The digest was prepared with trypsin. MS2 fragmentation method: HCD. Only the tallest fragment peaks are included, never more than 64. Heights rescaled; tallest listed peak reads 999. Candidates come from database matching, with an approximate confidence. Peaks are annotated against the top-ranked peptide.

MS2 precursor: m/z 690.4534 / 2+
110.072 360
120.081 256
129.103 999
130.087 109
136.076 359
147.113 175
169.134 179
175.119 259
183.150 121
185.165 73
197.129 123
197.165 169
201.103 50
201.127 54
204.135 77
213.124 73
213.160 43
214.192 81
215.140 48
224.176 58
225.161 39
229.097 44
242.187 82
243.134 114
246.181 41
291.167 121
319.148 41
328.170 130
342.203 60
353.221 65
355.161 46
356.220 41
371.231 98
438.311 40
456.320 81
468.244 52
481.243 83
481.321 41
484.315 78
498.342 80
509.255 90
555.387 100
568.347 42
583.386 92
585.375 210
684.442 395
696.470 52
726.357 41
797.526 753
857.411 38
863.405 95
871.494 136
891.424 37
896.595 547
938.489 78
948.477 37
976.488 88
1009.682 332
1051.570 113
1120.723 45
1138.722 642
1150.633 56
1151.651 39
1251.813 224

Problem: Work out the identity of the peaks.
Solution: 175.119 (y1); 498.342 (y4); 585.375 (y5); 684.442 (y6); 797.526 (y7); 896.595 (y8); 1009.682 (y9); 1138.722 (y10); 1251.813 (y11); 242.187 (b2); 371.231 (b3); 484.315 (b4); 583.386 (b5); 696.470 (b6); 481.321 (y4-17); 568.347 (y5-17); 1120.723 (y10-18); 224.176 (b2-18); 225.161 (b2-17); 353.221 (b3-18); 214.192 (a2); 456.320 (a4); 555.387 (a5); 185.165 (internal LV-28); 213.160 (internal LV); 215.140 (internal IE-28); 243.134 (internal IE); 342.203 (internal ELV); 356.220 (internal IEL)

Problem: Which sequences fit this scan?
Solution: KIELVIVSPLLR
Probability correct: 99%

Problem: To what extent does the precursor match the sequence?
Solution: Error in ppm: +0.8 (calculated m/z 690.4529).

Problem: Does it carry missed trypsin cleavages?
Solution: 1, on the C-terminal side of K1.